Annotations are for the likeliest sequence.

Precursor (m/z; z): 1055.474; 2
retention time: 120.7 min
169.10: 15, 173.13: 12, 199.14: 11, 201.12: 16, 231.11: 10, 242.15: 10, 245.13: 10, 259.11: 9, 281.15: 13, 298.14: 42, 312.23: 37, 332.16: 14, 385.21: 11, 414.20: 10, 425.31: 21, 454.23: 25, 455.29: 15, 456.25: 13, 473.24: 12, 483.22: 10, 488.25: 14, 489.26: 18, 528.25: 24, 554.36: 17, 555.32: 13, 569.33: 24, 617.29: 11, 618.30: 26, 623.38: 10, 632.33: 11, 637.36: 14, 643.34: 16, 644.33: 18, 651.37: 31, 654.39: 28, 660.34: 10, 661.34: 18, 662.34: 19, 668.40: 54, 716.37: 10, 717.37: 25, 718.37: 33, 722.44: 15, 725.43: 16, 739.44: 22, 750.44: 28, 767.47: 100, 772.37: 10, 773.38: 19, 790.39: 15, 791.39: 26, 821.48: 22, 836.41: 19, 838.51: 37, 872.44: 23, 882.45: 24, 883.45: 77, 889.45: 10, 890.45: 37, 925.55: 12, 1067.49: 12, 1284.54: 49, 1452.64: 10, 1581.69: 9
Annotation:
y(2): 281.15
b(5): 454.23
b(9): 836.41
b(11): 1067.49
b(13): 1284.54
b(15): 1452.64
b(16): 1581.69
Proposed peptide: GPGLEPEGVC(+57.02)AGC(+57.02)PAEFTVY
Conf.: likely
Measured neutral mass: 2108.933 Da

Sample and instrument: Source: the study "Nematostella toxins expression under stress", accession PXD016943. Sample organism: Nematostella vectensis. The study asks how abiotic stress affects venom (toxin) production in the sea anemone Nematostella vectensis from populations along a latitudinal cline. For proteomics, female polyps from a Massachusetts and a North Carolina population were exposed to a combined stress (heat, salinity, UV) or kept at control conditions, and their proteomes were compared by label-free quantification, with control and stress samples run in pairs and technical triplicates. The protease here was trypsin. Spectra from Q Exactive, fragmentation method HCD.